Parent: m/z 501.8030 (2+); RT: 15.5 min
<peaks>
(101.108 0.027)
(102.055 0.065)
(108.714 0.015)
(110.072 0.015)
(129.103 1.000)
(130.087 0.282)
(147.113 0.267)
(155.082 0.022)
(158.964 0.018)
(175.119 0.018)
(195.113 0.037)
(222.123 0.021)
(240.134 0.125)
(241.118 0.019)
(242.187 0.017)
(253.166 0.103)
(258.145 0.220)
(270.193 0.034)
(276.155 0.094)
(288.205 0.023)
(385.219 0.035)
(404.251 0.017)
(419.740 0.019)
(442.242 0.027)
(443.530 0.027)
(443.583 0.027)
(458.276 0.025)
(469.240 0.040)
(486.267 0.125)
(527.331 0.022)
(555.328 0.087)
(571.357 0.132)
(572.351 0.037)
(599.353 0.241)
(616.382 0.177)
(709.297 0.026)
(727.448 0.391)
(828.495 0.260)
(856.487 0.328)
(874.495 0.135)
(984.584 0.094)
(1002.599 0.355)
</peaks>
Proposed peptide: IRDTLKEK (confident)
Modified residues: none; Error: +4.5 ppm; Intensity explained: 80%; Bonds covered: 6 of 7; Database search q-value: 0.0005; Source protein: Aminotransferase class V-fold PLP-dependent enzyme (FUT82_07715, A0A0B7GV82); Protein positions: 270-277; Residues the ladder does not order: I1-R2
Labelled peaks:
101.108 immonium K
102.055 immonium E
129.103 y1-H2O
130.087 y1-NH3
147.113 y1
242.187 int LK
253.166 b2-NH3
258.145 y2-H2O
270.193 b2
276.155 y2
385.219 b3
404.251 y3
419.740 b7-H2O++
469.240 b4-NH3
486.267 b4
571.357 a5
599.353 b5
727.448 b6
828.495 a7
856.487 b7
1002.599 precursor

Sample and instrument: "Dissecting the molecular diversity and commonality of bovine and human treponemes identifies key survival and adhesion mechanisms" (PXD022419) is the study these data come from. Experimental condition: material: cell pellet. Proteolysis was carried out with trypsin. The instrument used was Q Exactive.